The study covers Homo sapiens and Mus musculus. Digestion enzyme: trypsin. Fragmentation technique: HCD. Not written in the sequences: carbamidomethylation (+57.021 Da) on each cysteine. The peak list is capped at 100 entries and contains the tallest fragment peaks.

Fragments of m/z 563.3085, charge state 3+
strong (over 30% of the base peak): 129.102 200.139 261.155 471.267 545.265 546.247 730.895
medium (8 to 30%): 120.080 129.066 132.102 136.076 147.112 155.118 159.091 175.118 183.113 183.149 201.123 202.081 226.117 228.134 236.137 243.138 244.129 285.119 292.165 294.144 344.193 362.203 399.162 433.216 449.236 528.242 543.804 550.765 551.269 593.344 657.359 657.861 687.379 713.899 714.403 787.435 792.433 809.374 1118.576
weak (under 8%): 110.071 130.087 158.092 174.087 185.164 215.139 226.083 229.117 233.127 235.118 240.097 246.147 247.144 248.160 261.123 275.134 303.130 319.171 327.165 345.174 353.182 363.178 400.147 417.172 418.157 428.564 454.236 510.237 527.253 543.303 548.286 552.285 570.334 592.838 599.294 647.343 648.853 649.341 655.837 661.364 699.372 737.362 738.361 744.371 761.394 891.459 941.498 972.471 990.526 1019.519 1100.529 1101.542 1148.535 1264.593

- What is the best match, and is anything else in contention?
  NLSYRLELEVPQAR (confident, 99%)

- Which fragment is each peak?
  [(136.076, "imm Y"), (158.092, "y1-17"), (175.118, "y1"), (200.139, "a2"), (228.134, "b2"), (236.137, "y4^2+"), (454.236, "y4-17"), (471.267, "y4"), (570.334, "y5"), (648.853, "b11-18^2+"), (649.341, "b11-17^2+"), (657.861, "b11^2+"), (687.379, "y11^2+"), (699.372, "y6"), (730.895, "y12^2+"), (787.435, "y13^2+"), (941.498, "y8"), (1118.576, "b9")]

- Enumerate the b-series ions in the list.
  b2, b9 and b11.

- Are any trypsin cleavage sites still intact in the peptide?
  1 missed: after R5.